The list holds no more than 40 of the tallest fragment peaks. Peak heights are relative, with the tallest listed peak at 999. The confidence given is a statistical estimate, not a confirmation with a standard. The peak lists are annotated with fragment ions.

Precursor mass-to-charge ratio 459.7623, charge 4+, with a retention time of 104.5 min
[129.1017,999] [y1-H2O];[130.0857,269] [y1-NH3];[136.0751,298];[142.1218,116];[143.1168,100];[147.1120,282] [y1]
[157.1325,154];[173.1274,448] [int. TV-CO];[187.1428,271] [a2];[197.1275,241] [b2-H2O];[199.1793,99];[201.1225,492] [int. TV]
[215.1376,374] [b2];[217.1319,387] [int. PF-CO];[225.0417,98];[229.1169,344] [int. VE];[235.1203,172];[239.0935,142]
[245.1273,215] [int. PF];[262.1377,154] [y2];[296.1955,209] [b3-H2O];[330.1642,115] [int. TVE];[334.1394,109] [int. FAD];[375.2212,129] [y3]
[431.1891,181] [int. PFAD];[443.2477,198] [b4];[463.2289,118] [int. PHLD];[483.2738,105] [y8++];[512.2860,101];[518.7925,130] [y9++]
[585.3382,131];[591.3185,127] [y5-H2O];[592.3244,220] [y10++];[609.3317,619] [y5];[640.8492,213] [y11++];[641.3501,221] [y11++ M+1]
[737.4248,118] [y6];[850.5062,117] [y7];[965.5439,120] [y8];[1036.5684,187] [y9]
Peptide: LTVEIPFADLKPHLDK (99%)
Molecular formula: C86H138N20O24
Precursor error: +0.4 ppm
Share of listed intensity explained: 85%
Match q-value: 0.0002
Neutral mass: 1835.020 Da

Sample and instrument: Experimental condition: organism: Homo sapiens; material: dental calculus (archaeological). Digestion was done with trypsin. Fragmentation by HCD; spectra measured on Q Exactive Plus.